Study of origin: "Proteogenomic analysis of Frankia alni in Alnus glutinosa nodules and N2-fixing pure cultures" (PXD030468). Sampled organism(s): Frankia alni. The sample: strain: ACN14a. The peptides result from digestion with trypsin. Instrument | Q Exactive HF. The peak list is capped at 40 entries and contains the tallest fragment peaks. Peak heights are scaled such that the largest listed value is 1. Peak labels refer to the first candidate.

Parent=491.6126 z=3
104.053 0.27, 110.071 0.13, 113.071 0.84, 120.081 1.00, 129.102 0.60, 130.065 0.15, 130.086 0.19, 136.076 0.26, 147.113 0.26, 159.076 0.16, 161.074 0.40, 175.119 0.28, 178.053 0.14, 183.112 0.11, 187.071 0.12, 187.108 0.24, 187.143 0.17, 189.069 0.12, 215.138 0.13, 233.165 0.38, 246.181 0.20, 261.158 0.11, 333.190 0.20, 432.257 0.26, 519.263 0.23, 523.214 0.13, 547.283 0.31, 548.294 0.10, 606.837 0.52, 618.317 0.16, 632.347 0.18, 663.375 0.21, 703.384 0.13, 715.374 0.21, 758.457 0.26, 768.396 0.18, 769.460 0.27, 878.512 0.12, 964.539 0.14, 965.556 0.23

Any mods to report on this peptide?
The answer is no.

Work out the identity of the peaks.
y1 (175.12), y3 (333.19), y4 (432.26), y5 (547.28), y6 (618.32), y7 (715.37), y11++ (606.84), y12++ (663.38), b2 (261.16), b6 (758.46), a2 (233.17), immonium F (120.08)

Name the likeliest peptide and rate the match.
FLLRVEPADVSAR
Estimated confidence: 99%

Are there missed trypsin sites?
Yes: after R4 (1 in all).

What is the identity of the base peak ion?
That peak, m/z 120.081, is immonium F: the immonium ion of phenylalanine.

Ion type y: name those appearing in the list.
y1, y3, y4, y5, y6, y7, y11 and y12.